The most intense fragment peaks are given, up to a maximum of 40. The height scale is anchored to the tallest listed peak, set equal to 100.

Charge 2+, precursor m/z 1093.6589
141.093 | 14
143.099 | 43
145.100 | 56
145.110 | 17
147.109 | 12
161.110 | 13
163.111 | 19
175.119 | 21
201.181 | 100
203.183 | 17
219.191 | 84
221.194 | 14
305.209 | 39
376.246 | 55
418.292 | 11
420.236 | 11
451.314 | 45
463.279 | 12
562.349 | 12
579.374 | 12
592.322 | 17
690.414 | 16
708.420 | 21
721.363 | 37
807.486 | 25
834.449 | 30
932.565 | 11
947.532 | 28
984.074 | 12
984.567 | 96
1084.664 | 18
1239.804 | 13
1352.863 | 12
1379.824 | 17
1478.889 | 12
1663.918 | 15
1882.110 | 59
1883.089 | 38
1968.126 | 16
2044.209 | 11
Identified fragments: 376.246 = b1, 451.314 = y1, 305.209 = whole tag, 721.363 = b4, 834.449 = b5, 947.532 = b6, 807.486 = y4, 708.420 = y3, 1084.664 = prec-H2O++, 1379.824 = b7, 592.322 = b3, 690.414 = b7++, 1239.804 = y5, 579.374 = y2, 1478.889 = b8, 463.279 = b2, 1352.863 = y6, 562.349 = y2-NH3
Top hit: [iTRAQ8plex]-ASEEILK[iTRAQ8plex]VEQK[iTRAQ8plex] (confidence 99%)
Mass error: -2.5 ppm
Matched intensity: 38%
Protein match: Protein SET (C7M84_014680, A0A423SSR6)
Residues: 51-61
Neutral mass: 2185.303 Da
Order taken from the database: none

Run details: Sampled organism(s): Penaeus vannamei. enzyme=trypsin. Acquisition instrument: Q Exactive HF.